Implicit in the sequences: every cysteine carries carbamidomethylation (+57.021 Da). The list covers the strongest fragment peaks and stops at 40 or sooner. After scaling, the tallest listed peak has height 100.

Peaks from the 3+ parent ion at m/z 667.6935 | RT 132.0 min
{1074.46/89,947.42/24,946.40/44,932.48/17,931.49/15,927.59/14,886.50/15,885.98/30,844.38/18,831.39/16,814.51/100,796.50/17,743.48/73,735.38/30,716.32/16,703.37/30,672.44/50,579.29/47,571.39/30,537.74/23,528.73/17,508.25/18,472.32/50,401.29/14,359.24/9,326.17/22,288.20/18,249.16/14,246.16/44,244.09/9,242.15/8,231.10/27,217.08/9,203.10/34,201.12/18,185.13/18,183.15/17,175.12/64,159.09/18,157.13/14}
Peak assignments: IA-CO internal (157.13) | y1 (175.12) | IA internal (185.13) | TV internal (201.12) | a2 (203.10) | ES internal (217.08) | b2 (231.10) | QI internal (242.15) | DQ internal (244.09) | y2 (288.20) | y3 (401.29) | y4 (472.32) | b9-H2O++ (528.73) | b9++ (537.74) | y5 (571.39) | y6 (672.44) | y7 (743.48) | y8-H2O (796.50) | y8 (814.51) | b7 (831.39) | y16++ (885.98) | y9 (927.59) | b8 (946.40) | b9 (1074.46)
Peptide call: TESDRIEDQIAATVALLR (99%)
PTMs: none; Calculated mass: 2000.0538 Da; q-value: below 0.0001; Order not shown by the fragments: T1-E2, S3-E7

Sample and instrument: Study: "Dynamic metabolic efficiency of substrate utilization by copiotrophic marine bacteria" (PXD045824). Organisms in this study: Alteromonas macleodii and Ruegeria pomeroyi DSS-3. Conditions of this sample: strain: DSS-3; material: cells; medium: acetate. Peptides were produced with trypsin as the protease. Acquired on Orbitrap Fusion.